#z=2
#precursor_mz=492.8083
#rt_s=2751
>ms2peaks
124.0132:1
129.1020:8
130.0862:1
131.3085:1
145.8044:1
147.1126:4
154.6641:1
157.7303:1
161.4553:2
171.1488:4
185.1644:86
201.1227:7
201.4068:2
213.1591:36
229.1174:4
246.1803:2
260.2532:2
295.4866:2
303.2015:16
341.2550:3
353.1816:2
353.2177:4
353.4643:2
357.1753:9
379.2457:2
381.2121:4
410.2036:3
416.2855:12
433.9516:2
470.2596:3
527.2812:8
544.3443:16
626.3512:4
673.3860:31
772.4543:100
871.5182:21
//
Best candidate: IVVEQLGVK
Confidence: high, 99%
Modified residues: none | Formula: C45H81N11O13 | Theoretical neutral mass: 983.6015 Da | Mass error: +0.5 ppm | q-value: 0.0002
Fragment assignments: 129.10 [y1-H2O]; 130.09 [y1-NH3]; 147.11 [y1]; 185.16 [a2]; 201.12 [VE-CO internal]; 213.16 [b2]; 229.12 [VE internal]; 246.18 [y2]; 303.20 [y3]; 357.18 [VEQ internal]; 416.29 [y4]; 470.26 [VEQL internal]; 544.34 [y5]; 673.39 [y6]; 772.45 [y7]; 871.52 [y8]

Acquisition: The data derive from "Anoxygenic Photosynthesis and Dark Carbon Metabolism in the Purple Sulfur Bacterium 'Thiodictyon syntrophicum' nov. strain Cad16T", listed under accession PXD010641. The analysed material came from Candidatus Thiodictyon syntrophicum str. Cad16. Recorded for this sample: strain: Cad16T; genome: GCA_002813775.1; material: cells from in situ dialysis bag culture; medium: autotrophic Pfennig's medium II; setting: Lake Cadagno chemocline, in situ. Peptides were produced with trypsin as the protease. The measurements used Q Exactive as the mass spectrometer and HCD for fragmentation.